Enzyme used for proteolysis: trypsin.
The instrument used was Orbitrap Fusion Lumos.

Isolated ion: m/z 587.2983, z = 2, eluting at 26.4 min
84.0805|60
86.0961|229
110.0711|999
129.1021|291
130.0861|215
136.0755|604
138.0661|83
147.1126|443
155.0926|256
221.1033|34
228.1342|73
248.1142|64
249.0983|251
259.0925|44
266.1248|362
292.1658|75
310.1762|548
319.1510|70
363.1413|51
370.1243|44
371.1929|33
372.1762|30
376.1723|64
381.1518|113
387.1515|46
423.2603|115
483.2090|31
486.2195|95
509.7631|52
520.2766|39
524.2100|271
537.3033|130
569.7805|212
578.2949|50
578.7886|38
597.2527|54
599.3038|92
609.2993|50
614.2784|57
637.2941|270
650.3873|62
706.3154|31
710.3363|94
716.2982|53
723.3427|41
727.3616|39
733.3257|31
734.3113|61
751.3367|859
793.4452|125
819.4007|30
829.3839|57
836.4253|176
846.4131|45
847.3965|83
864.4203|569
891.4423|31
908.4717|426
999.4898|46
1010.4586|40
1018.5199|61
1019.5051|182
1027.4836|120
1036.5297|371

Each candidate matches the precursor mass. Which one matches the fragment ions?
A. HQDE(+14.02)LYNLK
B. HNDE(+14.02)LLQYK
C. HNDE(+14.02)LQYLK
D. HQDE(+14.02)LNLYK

Answer: D

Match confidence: probable, 90%
Annotated peaks:
110.0711 → immonium H
751.3367 → b6
136.0755 → immonium Y
864.4203 → b7
310.1762 → y2
147.1126 → y1
908.4717 → y7
1036.5297 → y8
266.1248 → b2
129.1021 → y1-H2O
524.2100 → b4
637.2941 → b5
249.0983 → b2-NH3
86.0961 → immonium L/I
130.0861 → y1-NH3
1019.5051 → y8-NH3
836.4253 → a7
537.3033 → y4
793.4452 → y6
1027.4836 → b8
423.2603 → y3
381.1518 → b3
486.2195 → int DE(+14.02)LN
847.3965 → b7-NH3
292.1658 → y2-H2O
228.1342 → int LN
319.1510 → b5²⁺
248.1142 → b2-H2O
376.1723 → b6²⁺
650.3873 → y5
734.3113 → b6-NH3
1018.5199 → y8-H2O
84.0805 → immonium K-NH3
509.7631 → y8-H2O²⁺
363.1413 → b3-H2O
578.2949 → parent-H2O²⁺
609.2993 → a5
999.4898 → a8
387.1515 → int QDE(+14.02)
846.4131 → b7-H2O
259.0925 → int DE(+14.02)
723.3427 → a6
1010.4586 → b8-NH3
520.2766 → y4-NH3
578.7886 → parent-NH3²⁺
371.1929 → int E(+14.02)LN
891.4423 → y7-NH3
733.3257 → b6-H2O
372.1762 → int DE(+14.02)L